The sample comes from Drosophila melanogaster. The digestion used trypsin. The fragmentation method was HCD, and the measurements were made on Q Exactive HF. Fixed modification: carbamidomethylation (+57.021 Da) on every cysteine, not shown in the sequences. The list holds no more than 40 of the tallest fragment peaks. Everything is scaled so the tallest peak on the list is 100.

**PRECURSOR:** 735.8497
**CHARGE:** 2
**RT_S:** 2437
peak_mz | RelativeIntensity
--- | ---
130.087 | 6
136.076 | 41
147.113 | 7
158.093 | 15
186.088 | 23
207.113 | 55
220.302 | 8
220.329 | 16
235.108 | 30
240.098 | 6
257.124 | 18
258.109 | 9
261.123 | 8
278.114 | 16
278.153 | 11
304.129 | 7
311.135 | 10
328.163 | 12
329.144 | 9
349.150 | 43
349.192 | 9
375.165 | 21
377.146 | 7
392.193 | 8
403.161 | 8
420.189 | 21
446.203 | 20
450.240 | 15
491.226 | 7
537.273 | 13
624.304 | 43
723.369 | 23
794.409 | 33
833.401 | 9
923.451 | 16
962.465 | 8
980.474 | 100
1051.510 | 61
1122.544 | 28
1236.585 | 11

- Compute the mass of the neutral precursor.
  Computed: 1469.685 Da. Method: (m/z − 1.00728) × 2.

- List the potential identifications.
  1. AYNAAGEAVSSTAMK	high

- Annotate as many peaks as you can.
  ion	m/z
y(10)	980.474
y(11)	1051.510
a(2)	207.113
y(6)	624.304
b(3)	349.150
immonium Y	136.076
y(8)	794.409
b(2)	235.108
y(12)	1122.544
y(7)	723.369
int. NA	186.088
b(4)	420.189
int. NAA	257.124
int. YN	278.114
y(9)	923.451
int. NA-CO	158.093
y(4)	450.240
y(5)	537.273
y(13)	1236.585
y(2)	278.153
y(3)	349.192
int. AAGE	329.144
int. AGE	258.109
a(4)	392.193
y(10)-H2O	962.465
b(4)-NH3	403.161
y(1)	147.113
b(5)	491.226
int. AGE-H2O	240.098
y(1)-NH3	130.087

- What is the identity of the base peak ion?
  The ion y(10) gives the peak at m/z 980.474; it corresponds to the last 10 residues (GEAVSSTAMK), charge 1+.

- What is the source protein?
  Titin (sls, Q9I7U4), residues 2565 to 2579.